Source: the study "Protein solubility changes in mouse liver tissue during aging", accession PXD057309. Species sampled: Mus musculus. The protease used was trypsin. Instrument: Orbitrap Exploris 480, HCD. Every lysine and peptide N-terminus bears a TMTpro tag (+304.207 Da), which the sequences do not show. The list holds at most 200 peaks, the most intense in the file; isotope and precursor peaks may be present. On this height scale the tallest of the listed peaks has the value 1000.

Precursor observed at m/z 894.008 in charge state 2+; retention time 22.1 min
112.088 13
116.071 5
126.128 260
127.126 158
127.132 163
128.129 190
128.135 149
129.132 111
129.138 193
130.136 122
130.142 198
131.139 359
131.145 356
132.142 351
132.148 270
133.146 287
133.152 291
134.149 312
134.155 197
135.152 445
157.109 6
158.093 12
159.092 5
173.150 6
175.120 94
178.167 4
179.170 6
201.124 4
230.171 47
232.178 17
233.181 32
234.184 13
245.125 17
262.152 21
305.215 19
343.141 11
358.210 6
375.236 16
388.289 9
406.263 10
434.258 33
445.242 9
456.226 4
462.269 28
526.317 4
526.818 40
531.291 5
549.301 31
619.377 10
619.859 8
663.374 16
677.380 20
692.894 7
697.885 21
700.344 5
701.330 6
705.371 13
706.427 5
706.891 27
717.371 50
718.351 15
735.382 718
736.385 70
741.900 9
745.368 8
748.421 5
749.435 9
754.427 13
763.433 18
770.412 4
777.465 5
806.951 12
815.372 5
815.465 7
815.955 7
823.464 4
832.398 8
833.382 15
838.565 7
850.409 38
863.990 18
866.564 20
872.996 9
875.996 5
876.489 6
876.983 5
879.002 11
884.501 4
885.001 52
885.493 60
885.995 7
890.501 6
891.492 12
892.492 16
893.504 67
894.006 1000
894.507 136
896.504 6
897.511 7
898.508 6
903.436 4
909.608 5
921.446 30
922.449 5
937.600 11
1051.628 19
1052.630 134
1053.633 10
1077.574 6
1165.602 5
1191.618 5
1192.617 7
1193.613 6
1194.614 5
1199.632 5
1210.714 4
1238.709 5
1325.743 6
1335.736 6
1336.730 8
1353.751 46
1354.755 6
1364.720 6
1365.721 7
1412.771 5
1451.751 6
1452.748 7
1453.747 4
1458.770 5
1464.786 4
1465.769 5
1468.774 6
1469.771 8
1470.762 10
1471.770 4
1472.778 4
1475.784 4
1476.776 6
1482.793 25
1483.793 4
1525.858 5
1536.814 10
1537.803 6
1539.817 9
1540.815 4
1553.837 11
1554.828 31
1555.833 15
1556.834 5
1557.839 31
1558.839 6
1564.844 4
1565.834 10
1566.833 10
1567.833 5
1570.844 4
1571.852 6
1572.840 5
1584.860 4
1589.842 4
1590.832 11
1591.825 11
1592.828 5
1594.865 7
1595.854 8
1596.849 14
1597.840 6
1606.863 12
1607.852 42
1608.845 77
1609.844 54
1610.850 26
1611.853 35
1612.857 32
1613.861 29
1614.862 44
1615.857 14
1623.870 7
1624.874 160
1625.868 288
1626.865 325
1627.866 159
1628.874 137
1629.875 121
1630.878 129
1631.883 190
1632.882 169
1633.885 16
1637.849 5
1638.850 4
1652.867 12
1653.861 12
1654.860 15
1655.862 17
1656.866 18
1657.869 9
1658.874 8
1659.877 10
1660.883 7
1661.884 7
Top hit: EKADWSSLSR
Confidence: firm, 99%
Next best: none close
Chemical formula: C66[13C]14H129N17[15N]4O24
Calculated monoisotopic mass: 1785.9870 Da
Matched intensity: 70%
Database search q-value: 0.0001
Protein match: Cytochrome c oxidase subunit 4 isoform 1, mitochondrial (Cox4i1, P19783)
Location: 66-75
Taxon: Mus musculus
Precursor neutral mass: 1786.001 Da
Order not fixed by the main ion series: none
Ion assignments: 175.120 (y1), 262.152 (y2), 375.236 (y3), 462.269 (y4), 549.301 (y5), 735.382 (y6), 850.409 (y7), 921.446 (y8), 1353.751 (y9), 677.380 (y9 2+), 434.258 (b1), 866.564 (b2), 937.600 (b3), 1052.630 (b4), 1238.709 (b5), 619.859 (b5 2+), 1325.743 (b6), 663.374 (b6 2+), 1412.771 (b7), 706.891 (b7 2+), 1525.858 (b8), 763.433 (b8 2+), 806.951 (b9 2+), 157.109 (y1-H2O), 158.093 (y1-NH3), 245.125 (y2-NH3), 358.210 (y3-NH3), 445.242 (y4-NH3), 531.291 (y5-H2O), 717.371 (y6-H2O), 718.351 (y6-NH3), 832.398 (y7-H2O), 833.382 (y7-NH3), 903.436 (y8-H2O), 1335.736 (y9-H2O), 1336.730 (y9-NH3), 697.885 (b7-H2O 2+), 754.427 (b8-H2O 2+), 1594.865 (b9-H2O), 406.263 (a1), 838.565 (a2), 909.608 (a3), 1210.714 (a5), 885.001 (precursor-H2O 2+), 894.006 (precursor 2+), 201.124 (internal SL), 619.377 (internal KAD), 112.088 (immonium R-NH3), 159.092 (immonium W), 305.215 (cleaved tag), 126.128 (reporter ion), 127.126 (reporter ion), 127.132 (reporter ion), 128.129 (reporter ion), 128.135 (reporter ion), 129.132 (reporter ion), 129.138 (reporter ion), 130.136 (reporter ion), 130.142 (reporter ion), 131.139 (reporter ion), 131.145 (reporter ion), 132.142 (reporter ion), 132.148 (reporter ion), 133.146 (reporter ion), 133.152 (reporter ion), 134.149 (reporter ion), 134.155 (reporter ion), 135.152 (reporter ion), 736.385 (y6 isotope), 894.507 (precursor 2+ isotope), 922.449 (y8 isotope), 1053.633 (b4 isotope), 1354.755 (y9 isotope)